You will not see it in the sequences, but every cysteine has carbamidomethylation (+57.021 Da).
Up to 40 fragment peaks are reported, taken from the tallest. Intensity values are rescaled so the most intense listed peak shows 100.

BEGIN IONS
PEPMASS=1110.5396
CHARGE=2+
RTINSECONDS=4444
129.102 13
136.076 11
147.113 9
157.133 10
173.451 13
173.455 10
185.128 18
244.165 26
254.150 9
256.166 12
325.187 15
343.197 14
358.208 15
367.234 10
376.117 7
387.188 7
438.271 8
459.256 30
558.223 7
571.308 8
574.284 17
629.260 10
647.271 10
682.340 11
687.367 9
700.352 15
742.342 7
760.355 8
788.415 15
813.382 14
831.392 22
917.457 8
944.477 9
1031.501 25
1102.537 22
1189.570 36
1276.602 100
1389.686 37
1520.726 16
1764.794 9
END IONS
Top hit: ALASLDEMISSANETLDTNPK
Assignment confidence: confident, 99%
Lower-ranked matches: n/a
Theoretical neutral mass: 2219.0627 Da
Error: +0.9 ppm
Explained intensity: 85%
Backbone bonds with an ion: 19 of 20
Neutral mass: 2219.065 Da
Order not shown by the fragments: A1-L2
Peaks accounted for: 147.113: y1, 244.165: y2, 358.208: y3, 459.256: y4, 574.284: y5, 687.367: y6, 788.415: y7, 917.457: y8, 1102.537: y10, 1276.602: y12, 1389.686: y13, 1520.726: y14, 1764.794: y16, 185.128: b2, 256.166: b3, 343.197: b4, 571.308: b6, 700.352: b7, 831.392: b8, 944.477: b9, 1031.501: b10, 1189.570: b12, 129.102: y1-H2O, 325.187: b4-H2O, 438.271: b5-H2O, 682.340: b7-H2O, 813.382: b8-H2O, 157.133: a2, 376.117: int DEM, 387.188: int ASLD

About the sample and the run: Species listed for the study: Sulfurospirillum multivorans and Sulfurospirillum cavolei NBRC 109482. The sample: material: cells; extract: crude extract, short SDS gel cleanup. Proteolytic enzyme: trypsin. Peptides were fragmented with HCD and the spectra were recorded on Orbitrap Fusion.